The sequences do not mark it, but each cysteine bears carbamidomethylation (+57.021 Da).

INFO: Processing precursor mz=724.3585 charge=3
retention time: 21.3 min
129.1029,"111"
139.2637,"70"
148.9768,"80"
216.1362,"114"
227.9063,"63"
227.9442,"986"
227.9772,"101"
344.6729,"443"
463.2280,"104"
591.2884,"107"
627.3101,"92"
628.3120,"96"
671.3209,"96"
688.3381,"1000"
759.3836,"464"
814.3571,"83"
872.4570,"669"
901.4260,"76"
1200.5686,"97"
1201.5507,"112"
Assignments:
  463.2280 y4
  591.2884 y5 +Q
  688.3381 y6 +P
  344.6729 y6^2
  759.3836 y7 +A
  872.4570 y8 +L
  216.1362 b2 +SK
  901.4260 b9
  1200.5686 b12 +QNG
  671.3209 y6-17
  627.3101 y12-17^2
Matches:
* SKPAETSAEQNGVLAPQSNSR - 90%
PTMs: none; Formula: C88H147N29O35; Theoretical neutral mass: 2170.0614 Da; Precursor mass error: -3.6 ppm; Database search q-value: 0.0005; Neutral mass: 2170.054 Da; Order taken from the database: S1-K2, P3-E9, Q10-G12, S18-R21

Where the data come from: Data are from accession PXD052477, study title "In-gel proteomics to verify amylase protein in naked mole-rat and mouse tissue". Organisms in this study: Mus musculus and Heterocephalus glaber. The protease here was trypsin. The spectra come from Orbitrap Exploris 480, and fragmentation was by HCD.